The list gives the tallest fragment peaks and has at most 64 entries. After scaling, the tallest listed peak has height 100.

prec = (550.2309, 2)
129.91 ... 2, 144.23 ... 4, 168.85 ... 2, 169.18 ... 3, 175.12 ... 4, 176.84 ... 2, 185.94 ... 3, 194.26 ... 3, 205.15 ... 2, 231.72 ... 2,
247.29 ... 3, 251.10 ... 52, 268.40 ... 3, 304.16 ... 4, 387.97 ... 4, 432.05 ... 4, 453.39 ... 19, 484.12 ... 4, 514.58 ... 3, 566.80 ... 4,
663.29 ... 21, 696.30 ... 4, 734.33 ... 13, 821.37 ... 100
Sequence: DYSATEEER [0.99]
Modifications: none | Molecular formula: C44H66N12O21 | Share of listed intensity explained: 73% | Measured neutral mass: 1098.447 Da | Order taken from the database: D1-Y2, T5-E7
What each peak is:
175.12 → y1
304.16 → y2
663.29 → y5
734.33 → y6
821.37 → y7
251.10 → a2

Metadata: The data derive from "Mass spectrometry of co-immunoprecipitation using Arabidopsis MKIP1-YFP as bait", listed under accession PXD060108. Taxonomy: Arabidopsis thaliana. Sample details: strain: Col-0; extract: anti-YFP co-immunoprecipitate. Digestion was done with trypsin. What were the spectra measured on? Q Exactive. The software merged each recognised isotope cluster into one peak at charge 1.